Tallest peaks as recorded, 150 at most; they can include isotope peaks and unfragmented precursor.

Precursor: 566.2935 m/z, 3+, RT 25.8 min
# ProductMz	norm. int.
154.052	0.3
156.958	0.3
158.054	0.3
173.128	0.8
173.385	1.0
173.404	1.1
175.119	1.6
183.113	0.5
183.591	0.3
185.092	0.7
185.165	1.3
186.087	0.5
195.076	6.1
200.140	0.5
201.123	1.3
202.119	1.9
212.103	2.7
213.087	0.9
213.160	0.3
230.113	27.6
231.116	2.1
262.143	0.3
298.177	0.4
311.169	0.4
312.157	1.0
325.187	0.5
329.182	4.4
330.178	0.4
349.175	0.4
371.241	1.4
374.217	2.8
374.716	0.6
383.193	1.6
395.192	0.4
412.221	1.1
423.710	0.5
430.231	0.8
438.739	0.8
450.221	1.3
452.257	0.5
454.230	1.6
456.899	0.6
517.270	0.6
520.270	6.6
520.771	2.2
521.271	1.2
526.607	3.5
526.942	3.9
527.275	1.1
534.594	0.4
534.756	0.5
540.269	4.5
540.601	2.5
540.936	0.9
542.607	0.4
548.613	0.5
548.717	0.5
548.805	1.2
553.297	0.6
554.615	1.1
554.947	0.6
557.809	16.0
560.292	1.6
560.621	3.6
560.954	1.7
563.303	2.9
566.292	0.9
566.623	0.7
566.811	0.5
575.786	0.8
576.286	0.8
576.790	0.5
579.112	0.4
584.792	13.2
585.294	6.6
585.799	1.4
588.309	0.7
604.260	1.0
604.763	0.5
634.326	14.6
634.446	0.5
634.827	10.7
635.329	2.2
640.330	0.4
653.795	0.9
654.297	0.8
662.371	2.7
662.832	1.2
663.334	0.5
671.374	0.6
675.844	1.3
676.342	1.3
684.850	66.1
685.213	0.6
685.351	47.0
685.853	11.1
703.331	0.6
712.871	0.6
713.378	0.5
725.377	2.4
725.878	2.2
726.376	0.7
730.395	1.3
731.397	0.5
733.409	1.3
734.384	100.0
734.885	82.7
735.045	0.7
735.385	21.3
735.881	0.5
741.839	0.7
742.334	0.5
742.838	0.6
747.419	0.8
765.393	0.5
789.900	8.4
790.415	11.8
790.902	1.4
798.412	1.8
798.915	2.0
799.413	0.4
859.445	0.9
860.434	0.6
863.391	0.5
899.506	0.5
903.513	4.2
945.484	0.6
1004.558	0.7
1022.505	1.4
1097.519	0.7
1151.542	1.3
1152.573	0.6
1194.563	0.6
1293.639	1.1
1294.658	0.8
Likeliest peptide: TQVTVEYEGYRPVR
Confidence in the match: 99%
Modifications: none
Bonds covered: 10 of 13
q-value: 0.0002
Source protein: S-adenosylmethionine synthase (metK, A0A0D8FST6)
Taxon: Ferrimicrobium acidiphilum
Precursor neutral mass: 1695.859 Da
Fragment annotation: internal VT-CO 173.128, y1 175.119, internal VT-H2O 183.113, internal VT 201.123, a2 202.119, b2-H2O 212.103, b2-NH3 213.087, b2 230.113, b2 M+1 231.116, b3-H2O 311.169, b3-NH3 312.157, b3 329.182, y3 371.241, y6^2 374.217, y6^2 M+1 374.716, b4-H2O 412.221, b4 430.231, y7^2 438.739, y11^3 456.899, y8^2 520.270, y8^2 M+1 520.771, y8^2 M+2 521.271, prec-H2O^3 560.292, prec-NH3^3 560.621, prec-NH3^3 M+1 560.954, prec^3 566.292, prec^3 M+1 566.623, y9-H2O^2 575.786, y9-H2O^2 M+1 576.286, y9-H2O^2 M+2 576.790, y9^2 584.792, y9^2 M+1 585.294, y9^2 M+2 585.799, y10^2 634.326, y10^2 M+1 634.827, y10^2 M+2 635.329, b6-H2O 640.330, y11-H2O^2 675.844, y11-NH3^2 676.342, y11^2 684.850, y11^2 M+1 685.351, y11^2 M+2 685.853, y12-H2O^2 725.377, y12-H2O^2 M+1 725.878, y12-H2O^2 M+2 726.376, y6-NH3 730.395, y6-NH3 M+1 731.397, y12^2 734.384, y12^2 M+1 734.885, y12^2 M+2 735.385, y12^2 M+3 735.881, y13-NH3^2 789.900, y13^2 798.412, y13^2 M+1 798.915, y13^2 M+2 799.413, y7-NH3 859.445, y8-NH3 1022.505, y9-NH3 1151.542

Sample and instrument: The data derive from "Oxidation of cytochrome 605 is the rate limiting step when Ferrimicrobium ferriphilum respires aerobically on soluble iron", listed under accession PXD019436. Organism: Ferrimicrobium acidiphilum DSM 19497. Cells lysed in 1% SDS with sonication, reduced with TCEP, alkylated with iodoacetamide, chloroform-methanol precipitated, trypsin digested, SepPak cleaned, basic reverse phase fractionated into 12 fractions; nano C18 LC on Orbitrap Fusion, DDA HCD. Conditions of this sample: run type: fraction series; strain: DSM 19497; material: cells; fraction: basic reverse phase fraction 07. Proteins were cut into peptides with trypsin. The peptide ions were fragmented by HCD; the mass spectrometer was Orbitrap Fusion.